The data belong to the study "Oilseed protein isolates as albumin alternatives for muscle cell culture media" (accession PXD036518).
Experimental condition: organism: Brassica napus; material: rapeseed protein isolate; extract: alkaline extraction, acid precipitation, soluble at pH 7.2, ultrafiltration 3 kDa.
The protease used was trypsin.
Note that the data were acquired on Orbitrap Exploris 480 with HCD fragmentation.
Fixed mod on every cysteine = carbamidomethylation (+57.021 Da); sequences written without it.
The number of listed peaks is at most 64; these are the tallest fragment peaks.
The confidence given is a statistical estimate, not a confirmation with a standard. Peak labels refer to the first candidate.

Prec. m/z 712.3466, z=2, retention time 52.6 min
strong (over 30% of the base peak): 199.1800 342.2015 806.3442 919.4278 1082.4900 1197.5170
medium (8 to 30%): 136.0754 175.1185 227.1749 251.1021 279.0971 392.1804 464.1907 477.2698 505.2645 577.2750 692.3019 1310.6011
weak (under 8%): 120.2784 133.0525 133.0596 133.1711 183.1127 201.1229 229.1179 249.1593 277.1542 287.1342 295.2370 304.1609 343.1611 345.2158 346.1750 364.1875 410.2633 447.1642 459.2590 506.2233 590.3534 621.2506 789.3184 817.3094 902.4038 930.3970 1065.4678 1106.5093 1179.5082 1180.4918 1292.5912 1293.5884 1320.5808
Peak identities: 175.1185: y1 +R; 304.1609: y2 +E; 464.1907: y3 +C; 577.2750: y4 +L; 692.3019: y5 +D; 806.3442: y6 +N; 919.4278: y7 +I; 1082.4900: y8 +Y; 1197.5170: y9 +D; 1310.6011: y10 +L; 227.1749: b2 +IL; 342.2015: b3 +D; 505.2645: b4 +Y; 287.1342: y2-NH3; 447.1642: y3-NH3; 789.3184: y6-NH3; 902.4038: y7-NH3; 1065.4678: y8-NH3; 1179.5082: y9-H2O; 1180.4918: y9-NH3; 1292.5912: y10-H2O; 199.1800: a2; 477.2698: a4; 201.1229: LD-CO internal; 229.1179: LD internal; 249.1593: YI-CO internal; 251.1021: DY-CO internal; 277.1542: YI internal; 279.0971: DY internal; 343.1611: IND internal; 392.1804: LDY internal; 506.2233: DYIN internal; 136.0754: imm. Y
Putative peptide: ILDYINDLCER - confident
Theoretical neutral mass: 1422.6813 Da; Precursor error: -1.9 ppm; Intensity explained: 95%; Observed mass: 1422.679 Da